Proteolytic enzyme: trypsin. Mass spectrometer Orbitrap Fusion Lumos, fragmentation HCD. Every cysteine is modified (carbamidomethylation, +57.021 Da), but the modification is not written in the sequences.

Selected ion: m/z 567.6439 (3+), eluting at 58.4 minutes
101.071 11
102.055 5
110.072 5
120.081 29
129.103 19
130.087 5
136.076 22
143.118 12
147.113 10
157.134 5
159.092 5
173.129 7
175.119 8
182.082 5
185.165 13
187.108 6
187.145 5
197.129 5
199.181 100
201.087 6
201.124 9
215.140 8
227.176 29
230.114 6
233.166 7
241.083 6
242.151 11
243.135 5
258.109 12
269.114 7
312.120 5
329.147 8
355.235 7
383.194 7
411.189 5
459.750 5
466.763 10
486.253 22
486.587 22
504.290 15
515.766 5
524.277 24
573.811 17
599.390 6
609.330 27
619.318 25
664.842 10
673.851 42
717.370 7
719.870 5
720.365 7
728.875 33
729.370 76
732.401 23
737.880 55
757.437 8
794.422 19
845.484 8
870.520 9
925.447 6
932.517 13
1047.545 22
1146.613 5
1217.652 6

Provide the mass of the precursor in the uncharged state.
1699.910 Da, from (m/z − 1.00728) × 3.

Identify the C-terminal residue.
The residue is lysine (K).

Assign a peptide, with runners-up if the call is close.
#1 LLQEAVDSLLDNSRK - 0.99

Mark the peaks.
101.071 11 immonium Q
102.055 5 immonium E
110.072 5 ?
120.081 29 ?
129.103 19 y1-18
130.087 5 y1-17
136.076 22 ?
143.118 12 ?
147.113 10 y1
157.134 5 ?
159.092 5 ?
173.129 7 int SL-28
175.119 8 ?
182.082 5 ?
185.165 13 ?
187.108 6 ?
187.145 5 ?
197.129 5 ?
199.181 100 a2
201.087 6 int EA
201.124 9 int SL
215.140 8 ?
227.176 29 b2
230.114 6 int QE-28
233.166 7 ?
241.083 6 ?
242.151 11 int LQ
243.135 5 ?
258.109 12 int QE
269.114 7 ?
312.120 5 ?
329.147 8 int QEA
355.235 7 b3
383.194 7 ?
411.189 5 ?
459.750 5 ?
466.763 10 y8(2+)
486.253 22 ?
486.587 22 ?
504.290 15 y4
515.766 5 y9-17(2+)
524.277 24 y9(2+)
573.811 17 y10(2+)
599.390 6 ?
609.330 27 y11(2+)
619.318 25 y5
664.842 10 y12-18(2+)
673.851 42 y12(2+)
717.370 7 ?
719.870 5 ?
720.365 7 ?
728.875 33 y13-18(2+)
729.370 76 y13-17(2+)
732.401 23 y6
737.880 55 y13(2+)
757.437 8 ?
794.422 19 y14(2+)
845.484 8 y7
870.520 9 ?
925.447 6 ?
932.517 13 y8
1047.545 22 y9
1146.613 5 y10
1217.652 6 y11

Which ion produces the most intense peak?
The m/z 199.181 peak is a2, meaning the first 2 residues (LL), charge 1+, minus CO.

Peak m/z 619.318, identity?
m/z 619.318 corresponds to y5, i.e. the last 5 residues (DNSRK), charge 1+.